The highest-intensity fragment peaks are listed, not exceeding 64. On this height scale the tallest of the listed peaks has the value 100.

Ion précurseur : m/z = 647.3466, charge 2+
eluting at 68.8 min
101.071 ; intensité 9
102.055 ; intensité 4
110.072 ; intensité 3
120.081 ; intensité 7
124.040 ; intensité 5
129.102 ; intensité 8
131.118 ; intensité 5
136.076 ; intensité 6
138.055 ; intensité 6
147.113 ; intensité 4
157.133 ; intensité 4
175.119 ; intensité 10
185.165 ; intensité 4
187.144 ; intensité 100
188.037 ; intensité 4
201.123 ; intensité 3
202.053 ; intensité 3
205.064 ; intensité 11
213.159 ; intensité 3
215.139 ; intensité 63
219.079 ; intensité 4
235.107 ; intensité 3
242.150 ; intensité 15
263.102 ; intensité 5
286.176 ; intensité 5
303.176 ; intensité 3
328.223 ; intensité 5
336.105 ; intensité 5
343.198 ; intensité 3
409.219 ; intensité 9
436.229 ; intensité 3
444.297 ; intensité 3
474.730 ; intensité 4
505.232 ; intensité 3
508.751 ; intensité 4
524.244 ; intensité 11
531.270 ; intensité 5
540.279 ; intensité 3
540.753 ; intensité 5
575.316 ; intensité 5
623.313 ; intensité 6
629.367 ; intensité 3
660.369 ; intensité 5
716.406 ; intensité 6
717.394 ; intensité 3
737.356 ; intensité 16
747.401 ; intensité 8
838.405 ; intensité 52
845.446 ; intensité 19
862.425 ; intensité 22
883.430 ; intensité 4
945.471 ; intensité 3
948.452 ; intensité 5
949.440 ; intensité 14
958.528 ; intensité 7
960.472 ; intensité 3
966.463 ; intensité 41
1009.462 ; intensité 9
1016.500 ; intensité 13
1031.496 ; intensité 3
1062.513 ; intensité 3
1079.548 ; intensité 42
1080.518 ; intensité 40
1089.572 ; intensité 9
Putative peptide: TIIQTNVDAYR
How sure: firm
Modifications: none; Molecular formula: C56H92N16O19; Backbone bonds with an ion: 8 of 10; Measured neutral mass: 1292.679 Da
Assigned peaks:
| m/z | ion |
|---|---|
| 175.12 | y1 |
| 409.22 | y3 |
| 524.24 | y4 |
| 623.31 | y5 |
| 737.36 | y6 |
| 838.41 | y7 |
| 966.46 | y8 |
| 1079.55 | y9 |
| 540.28 | y9 2+ |
| 215.14 | b2 |
| 328.22 | b3 |
| 948.45 | y8-H2O |
| 949.44 | y8-NH3 |
| 474.73 | y8-H2O 2+ |
| 1062.51 | y9-NH3 |
| 531.27 | y9-H2O 2+ |
| 187.14 | a2 |
| 235.11 | int. AY |
| 242.15 | int. IQ |
| 343.20 | int. IQT |
| 101.07 | imm(Q) |
| 136.08 | imm(Y) |

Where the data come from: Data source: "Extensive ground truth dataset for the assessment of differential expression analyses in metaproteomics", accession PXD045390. Digestion protease: trypsin. For these measurements the instrument was Orbitrap Exploris 480 and fragmentation was done by HCD.